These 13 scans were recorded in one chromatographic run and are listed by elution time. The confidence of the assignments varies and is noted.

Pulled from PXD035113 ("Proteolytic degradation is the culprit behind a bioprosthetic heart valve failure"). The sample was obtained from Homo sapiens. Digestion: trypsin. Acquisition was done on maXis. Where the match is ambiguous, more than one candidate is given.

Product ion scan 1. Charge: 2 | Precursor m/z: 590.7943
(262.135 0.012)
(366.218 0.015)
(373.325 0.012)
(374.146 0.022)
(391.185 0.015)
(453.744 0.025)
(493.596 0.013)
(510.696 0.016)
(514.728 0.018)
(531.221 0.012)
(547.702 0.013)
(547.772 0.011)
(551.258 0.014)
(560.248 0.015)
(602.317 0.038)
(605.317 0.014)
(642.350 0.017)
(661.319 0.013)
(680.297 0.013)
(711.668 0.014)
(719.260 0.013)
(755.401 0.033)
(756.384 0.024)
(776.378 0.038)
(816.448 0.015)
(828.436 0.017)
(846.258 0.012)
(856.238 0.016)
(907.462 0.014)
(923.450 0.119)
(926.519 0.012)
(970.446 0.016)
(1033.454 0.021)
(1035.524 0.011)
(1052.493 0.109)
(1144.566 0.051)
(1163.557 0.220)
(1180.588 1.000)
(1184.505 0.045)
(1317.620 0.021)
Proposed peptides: {"KEFGNTLEDK": "90%"}
Chemical formula: C51H81N13O19
Share of listed intensity explained: 61%
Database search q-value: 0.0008
From protein: Apolipoprotein C-I (APOC1, P02654)
Precursor neutral mass: 1179.574 Da
Peak assignments:
y3 391.185
y5 605.317
y7 776.378
y8 923.450
y9 1052.493
parent 1180.588

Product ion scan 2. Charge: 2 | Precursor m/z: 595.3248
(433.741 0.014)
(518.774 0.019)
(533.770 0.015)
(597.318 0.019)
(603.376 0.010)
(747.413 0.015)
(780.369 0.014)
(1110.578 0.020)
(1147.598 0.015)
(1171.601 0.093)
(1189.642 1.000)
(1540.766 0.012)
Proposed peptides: {"GTRQPQFISR": "60%"}
Precursor neutral mass: 1188.635 Da
Peak assignments:
y6 747.413
parent 1189.642

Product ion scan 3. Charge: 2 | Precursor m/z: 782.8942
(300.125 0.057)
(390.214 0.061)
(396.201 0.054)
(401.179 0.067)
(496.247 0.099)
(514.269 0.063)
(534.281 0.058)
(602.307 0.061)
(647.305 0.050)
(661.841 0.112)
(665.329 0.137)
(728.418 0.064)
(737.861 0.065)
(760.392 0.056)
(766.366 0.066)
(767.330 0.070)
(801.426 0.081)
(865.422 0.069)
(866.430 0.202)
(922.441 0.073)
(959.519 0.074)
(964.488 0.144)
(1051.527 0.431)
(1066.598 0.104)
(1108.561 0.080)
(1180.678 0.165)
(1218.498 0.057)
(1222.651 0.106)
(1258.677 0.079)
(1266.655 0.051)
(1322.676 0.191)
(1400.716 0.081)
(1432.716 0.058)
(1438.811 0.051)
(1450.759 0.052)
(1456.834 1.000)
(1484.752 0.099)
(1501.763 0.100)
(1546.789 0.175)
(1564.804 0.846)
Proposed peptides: {"[+57.0215]-GQGTLSVVTM[+15.9949]YHAK": "80%"}
Precursor neutral mass: 1563.774 Da
Peak assignments:
y6 766.366
y7 865.422
y8 964.488
y9 1051.527
y12 1322.676
y12^2+ 661.841
y13 1450.759
b3 300.125
b4 401.179
b5 514.269
y7-CH4SO 801.426
y12-CH4SO 1258.677
y13-H2O 1432.716
b5-H2O 496.247
b12-H2O^2+ 665.329

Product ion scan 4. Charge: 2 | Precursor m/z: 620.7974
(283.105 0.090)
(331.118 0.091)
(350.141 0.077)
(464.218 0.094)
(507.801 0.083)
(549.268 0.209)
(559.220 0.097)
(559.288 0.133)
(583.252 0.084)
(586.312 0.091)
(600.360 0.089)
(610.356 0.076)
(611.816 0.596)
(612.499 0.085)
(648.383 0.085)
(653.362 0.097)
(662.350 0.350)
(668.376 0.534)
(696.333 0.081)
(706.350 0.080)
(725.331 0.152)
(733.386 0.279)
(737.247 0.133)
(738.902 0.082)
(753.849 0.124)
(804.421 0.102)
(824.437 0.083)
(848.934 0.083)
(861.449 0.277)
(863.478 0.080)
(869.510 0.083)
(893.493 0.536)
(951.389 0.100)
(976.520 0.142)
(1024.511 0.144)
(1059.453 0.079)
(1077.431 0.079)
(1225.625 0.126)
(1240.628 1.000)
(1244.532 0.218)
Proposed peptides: {"SEYGAALAW[+15.9949]EK": "70%"}
Precursor neutral mass: 1239.580 Da
Peak assignments:
y4 549.268
y5 662.350
y6 733.386
y7 804.421
y8 861.449
y9 1024.511

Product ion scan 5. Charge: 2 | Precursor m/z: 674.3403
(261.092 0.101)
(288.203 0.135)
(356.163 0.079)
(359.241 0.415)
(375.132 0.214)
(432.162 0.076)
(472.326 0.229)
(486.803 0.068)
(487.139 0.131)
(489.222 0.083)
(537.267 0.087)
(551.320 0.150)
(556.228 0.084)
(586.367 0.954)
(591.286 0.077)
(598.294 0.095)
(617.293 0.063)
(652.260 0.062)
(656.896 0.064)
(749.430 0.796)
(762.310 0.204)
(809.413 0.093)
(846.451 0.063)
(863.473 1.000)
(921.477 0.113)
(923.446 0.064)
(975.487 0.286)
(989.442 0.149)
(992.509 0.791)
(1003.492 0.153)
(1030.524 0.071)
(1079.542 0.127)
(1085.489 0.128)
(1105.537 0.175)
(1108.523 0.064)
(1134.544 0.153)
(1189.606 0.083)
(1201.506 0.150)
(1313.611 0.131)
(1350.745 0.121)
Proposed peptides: {"E[-18.0106]IMENYNIALR": "80%"}
Precursor neutral mass: 1346.666 Da
Peak assignments:
y2 288.203
y3 359.241
y4 472.326
y5 586.367
y6 749.430
y7 863.473
y8 992.509
b3 356.163
b6 762.310
b8 989.442
y7-NH3 846.451
y8-NH3 975.487
y9-H2O 1105.537
int. ME 261.092
int. MEN 375.132

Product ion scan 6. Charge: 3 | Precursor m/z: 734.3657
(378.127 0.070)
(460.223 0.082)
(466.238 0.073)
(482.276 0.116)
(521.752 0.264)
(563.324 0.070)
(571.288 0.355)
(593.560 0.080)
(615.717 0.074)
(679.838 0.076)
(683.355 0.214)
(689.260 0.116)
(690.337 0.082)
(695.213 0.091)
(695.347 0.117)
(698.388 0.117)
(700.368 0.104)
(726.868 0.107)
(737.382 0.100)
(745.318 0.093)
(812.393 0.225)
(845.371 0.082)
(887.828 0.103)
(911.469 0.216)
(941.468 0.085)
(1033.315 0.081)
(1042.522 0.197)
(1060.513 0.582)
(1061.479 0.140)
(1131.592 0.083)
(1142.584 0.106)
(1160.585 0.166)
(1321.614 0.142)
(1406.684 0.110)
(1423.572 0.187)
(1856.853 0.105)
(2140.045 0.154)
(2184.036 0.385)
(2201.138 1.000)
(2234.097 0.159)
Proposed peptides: {"[+57.0215]-MRPSTDTITVMVENSHGLR": "20%", "M[+57.0215]RPSTDTITVMVENSHGLR": "10%", "MRPSTD[+57.0215]TITVMVENSHGLR": "5%"}
Too few site-determining ions to place the modification firmly.
Precursor neutral mass: 2200.075 Da
Peak assignments under the best match:
y4 482.276
y6 683.355
y7 812.393
y8 911.469
y9 1042.522
y9^2+ 521.752
y10^2+ 571.288
b6 745.318
b9 1060.513
b12^2+ 695.347
b16 1856.853
b8-H2O 941.468

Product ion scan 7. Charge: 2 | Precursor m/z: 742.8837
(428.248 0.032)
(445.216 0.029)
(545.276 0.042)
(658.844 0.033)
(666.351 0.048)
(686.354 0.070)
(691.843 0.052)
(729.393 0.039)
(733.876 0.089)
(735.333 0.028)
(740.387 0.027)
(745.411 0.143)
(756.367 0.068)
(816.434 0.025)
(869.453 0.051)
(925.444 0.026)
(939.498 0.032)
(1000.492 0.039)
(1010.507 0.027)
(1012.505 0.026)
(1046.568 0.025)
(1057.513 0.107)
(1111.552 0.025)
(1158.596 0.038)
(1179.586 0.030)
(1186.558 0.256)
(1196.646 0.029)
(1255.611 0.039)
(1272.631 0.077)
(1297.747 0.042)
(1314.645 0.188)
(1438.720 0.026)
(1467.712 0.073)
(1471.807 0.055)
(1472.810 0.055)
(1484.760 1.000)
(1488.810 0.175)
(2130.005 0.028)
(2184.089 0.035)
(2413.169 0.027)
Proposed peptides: {"[+57.0215]-LKEGMLSIMSYR": "70%"}
Precursor neutral mass: 1483.753 Da
Peak assignments:
y6 756.367
y7 869.453
y8 1000.492
y9 1057.513
y10 1186.558
y11 1314.645
b3 428.248
b6 729.393
b7 816.434
parent-H2O^2+ 733.876
parent 1484.760

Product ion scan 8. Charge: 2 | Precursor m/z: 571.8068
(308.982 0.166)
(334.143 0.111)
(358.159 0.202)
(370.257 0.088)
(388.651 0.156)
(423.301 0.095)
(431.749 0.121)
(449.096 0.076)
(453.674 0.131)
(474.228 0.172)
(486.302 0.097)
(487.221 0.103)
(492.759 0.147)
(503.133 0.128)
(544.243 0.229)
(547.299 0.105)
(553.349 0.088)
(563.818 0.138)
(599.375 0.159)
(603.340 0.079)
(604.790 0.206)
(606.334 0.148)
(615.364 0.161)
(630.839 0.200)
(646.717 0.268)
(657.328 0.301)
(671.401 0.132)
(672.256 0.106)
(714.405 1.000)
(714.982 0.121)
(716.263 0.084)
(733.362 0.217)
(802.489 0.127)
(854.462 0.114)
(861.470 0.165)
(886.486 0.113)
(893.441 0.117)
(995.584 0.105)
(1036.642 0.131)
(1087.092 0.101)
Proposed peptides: {"E[-18.0106]VAFDLEIPK": "40%"}
Precursor neutral mass: 1141.599 Da
Peak assignments:
y5 599.375
y6 714.405
y7 861.470
b5 544.243
b6 657.328
int. AFD 334.143
int. DLE 358.159

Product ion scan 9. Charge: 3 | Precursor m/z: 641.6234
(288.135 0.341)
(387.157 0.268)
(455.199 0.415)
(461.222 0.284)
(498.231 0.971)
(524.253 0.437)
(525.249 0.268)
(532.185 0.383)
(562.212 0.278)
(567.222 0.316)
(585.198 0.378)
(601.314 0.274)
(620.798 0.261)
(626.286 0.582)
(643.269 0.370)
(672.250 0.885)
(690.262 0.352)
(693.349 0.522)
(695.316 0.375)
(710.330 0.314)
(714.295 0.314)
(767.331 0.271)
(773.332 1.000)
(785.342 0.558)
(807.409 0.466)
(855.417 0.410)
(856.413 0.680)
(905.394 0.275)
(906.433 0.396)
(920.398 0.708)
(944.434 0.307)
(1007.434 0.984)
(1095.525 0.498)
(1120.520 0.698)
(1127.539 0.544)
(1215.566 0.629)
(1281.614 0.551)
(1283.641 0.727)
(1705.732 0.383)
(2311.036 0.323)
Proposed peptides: {"SEAEDASLLSFM[+15.9949]QGYMK": "99%"}
Chemical formula: C82H127N19O30S2
Share of listed intensity explained: 41%
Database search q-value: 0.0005
From protein: Apolipoprotein C-III (APOC3, P02656)
Precursor neutral mass: 1921.848 Da
Peak assignments:
y4 498.231
y5 626.286
y6 773.332
y7 920.398
y8 1007.434
y9 1120.520
b5 532.185
b7 690.262
y10-H2O 1215.566
b7-H2O 672.250
b8-H2O 785.342

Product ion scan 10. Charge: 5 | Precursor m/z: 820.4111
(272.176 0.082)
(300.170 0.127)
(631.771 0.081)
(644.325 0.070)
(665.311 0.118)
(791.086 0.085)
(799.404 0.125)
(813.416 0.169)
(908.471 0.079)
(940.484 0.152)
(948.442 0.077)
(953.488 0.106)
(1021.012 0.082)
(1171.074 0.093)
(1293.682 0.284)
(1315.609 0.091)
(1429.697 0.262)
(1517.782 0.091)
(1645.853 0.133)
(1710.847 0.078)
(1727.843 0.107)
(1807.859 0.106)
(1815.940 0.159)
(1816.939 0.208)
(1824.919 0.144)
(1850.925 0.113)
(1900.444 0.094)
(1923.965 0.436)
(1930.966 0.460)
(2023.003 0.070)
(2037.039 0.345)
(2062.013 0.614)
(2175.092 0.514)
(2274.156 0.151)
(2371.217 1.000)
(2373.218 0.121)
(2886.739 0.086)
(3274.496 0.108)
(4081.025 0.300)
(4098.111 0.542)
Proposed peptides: {"WLVGEM[+15.9949]HCQKIACVLPVLMDGIQSHPQKPFYTVGEK": "75%", "WLVGEMH[+15.9949]CQKIACVLPVLMDGIQSHPQKPFYTVGEK": "10%"}
Too few site-determining ions to place the modification firmly.
From protein: Complement component C7 (C7, P10643)
Precursor neutral mass: 4097.019 Da
Peak assignments under the best match:
y8 940.484
y11 1293.682
y13 1517.782
y14 1645.853
y16 1815.940
y16^2+ 908.471
y17 1930.966
y17^3+ 644.325
y18 2062.013
y19 2175.092
y20 2274.156
y21 2371.217
y21^3+ 791.086
b2 300.170
b15 1727.843
b16 1824.919
b17 1923.965
b18 2037.039
b16-NH3 1807.859
b17-H2O^2+ 953.488
a2 272.176
y16 M+1 1816.939

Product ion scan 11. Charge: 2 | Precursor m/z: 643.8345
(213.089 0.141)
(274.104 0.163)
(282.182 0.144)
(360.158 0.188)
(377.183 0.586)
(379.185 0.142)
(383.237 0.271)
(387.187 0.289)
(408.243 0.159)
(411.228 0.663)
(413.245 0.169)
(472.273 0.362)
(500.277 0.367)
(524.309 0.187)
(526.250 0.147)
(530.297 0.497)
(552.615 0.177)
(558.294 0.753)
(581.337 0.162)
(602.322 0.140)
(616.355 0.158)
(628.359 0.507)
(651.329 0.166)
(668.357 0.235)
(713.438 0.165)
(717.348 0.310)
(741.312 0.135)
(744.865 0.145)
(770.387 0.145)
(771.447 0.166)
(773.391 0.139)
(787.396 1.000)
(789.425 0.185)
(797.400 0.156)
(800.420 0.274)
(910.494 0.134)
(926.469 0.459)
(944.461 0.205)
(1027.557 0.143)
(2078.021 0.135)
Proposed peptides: {"ISEGLPALEFPN": "80%"}
Precursor neutral mass: 1285.654 Da
Peak assignments:
y3 377.183
y7 787.396
b4 387.187
b5 500.277
b7 668.357
b9 910.494
y2-NH3 213.089
y3-NH3 360.158
y7-NH3 770.387
int. SEG 274.104
int. LPA 282.182
int. PALEF 558.294

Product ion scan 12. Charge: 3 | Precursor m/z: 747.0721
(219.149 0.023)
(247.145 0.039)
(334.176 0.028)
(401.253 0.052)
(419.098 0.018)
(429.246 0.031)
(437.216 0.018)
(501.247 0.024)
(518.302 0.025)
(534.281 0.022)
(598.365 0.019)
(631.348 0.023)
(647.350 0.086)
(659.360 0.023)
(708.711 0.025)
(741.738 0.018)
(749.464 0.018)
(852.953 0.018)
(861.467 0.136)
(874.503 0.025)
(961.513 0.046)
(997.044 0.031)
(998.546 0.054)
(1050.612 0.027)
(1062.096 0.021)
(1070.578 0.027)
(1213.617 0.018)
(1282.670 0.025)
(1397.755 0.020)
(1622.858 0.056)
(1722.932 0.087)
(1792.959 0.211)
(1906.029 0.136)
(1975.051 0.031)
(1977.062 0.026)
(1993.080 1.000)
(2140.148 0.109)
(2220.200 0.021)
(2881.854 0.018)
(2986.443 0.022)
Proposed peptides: {"VFSLAVNLIAIDSQVLC[+57.0215]GAVK and a sodium ion in place of a proton (+21.982 Da), position not fixed by the fragments": "40%"}
Precursor neutral mass: 2238.194 Da
Peak assignments:
y6 647.350
y9 961.513
y15 1622.858
y16^2+ 861.467
y17 1792.959
y18 1906.029
y19 1993.080
y19^2+ 997.044
y20 2140.148
y20^2+ 1070.578
b2 247.145
b3 334.176
b5 518.302
y16-NH3^2+ 852.953
y19-H2O 1975.051
b4-H2O 429.246
a2 219.149
int. QVLC[+57.0215] 501.247

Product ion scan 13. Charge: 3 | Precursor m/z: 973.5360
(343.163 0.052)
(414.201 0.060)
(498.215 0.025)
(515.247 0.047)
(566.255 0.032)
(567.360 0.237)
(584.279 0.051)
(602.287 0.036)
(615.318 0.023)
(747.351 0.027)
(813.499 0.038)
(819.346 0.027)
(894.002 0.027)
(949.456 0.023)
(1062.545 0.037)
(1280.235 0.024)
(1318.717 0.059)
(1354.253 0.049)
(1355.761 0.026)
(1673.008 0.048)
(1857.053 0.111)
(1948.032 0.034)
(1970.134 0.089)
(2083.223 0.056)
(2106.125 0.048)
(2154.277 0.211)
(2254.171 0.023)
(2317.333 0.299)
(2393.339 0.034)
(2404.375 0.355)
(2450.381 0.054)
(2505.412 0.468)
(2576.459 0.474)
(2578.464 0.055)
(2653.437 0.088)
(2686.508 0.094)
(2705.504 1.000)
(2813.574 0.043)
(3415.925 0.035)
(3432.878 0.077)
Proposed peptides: {"NVEATSYALLALLQLKDFDFVPPVVR": "90%"}
Chemical formula: C137H216N32O38
Share of listed intensity explained: 83%
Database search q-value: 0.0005
From protein: Complement C3 (C3, P01024)
Precursor neutral mass: 2917.586 Da
Peak assignments:
y5 567.360
y7 813.499
y11 1318.717
y16 1857.053
y17 1970.134
y18 2083.223
y19 2154.277
y20 2317.333
y21 2404.375
y22 2505.412
y23 2576.459
y24 2705.504
b3 343.163
b4 414.201
b5 515.247
b6 602.287
b9 949.456
b10 1062.545
b19 2106.125
y23-NH3^2+ 1280.235
b5-NH3 498.215
b6-H2O 584.279
b8-NH3 819.346